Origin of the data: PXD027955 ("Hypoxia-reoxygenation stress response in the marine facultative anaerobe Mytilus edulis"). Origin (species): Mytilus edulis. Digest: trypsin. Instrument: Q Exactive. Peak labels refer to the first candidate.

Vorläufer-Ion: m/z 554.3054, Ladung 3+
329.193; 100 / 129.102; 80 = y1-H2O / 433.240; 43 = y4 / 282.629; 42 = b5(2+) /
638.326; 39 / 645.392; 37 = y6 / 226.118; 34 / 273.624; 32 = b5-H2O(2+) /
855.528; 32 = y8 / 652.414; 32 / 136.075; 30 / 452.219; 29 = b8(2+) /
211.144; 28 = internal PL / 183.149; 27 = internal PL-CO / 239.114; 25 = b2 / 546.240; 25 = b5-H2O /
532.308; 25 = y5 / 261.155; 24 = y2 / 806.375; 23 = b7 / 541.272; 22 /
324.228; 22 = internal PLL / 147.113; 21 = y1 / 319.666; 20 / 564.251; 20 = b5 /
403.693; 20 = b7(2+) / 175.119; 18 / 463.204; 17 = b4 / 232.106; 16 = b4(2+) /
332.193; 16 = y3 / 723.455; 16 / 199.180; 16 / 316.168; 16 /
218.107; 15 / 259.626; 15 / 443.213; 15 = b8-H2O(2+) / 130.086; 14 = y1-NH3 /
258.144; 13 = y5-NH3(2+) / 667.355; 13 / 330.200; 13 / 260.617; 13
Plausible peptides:
- HTSHTLEPLLVTANK - 0.99
Precursor error: -0.0 ppm | Backbone bonds with an ion: 11 of 14 | From protein: non-specific serine/threonine protein kinase (MEDL_55897, A0A8S3UD62) | Position in protein: 390-404 | Protein's organism: Mytilus edulis | Residues the ladder does not order: H1-T2, S3-H4, L6-E7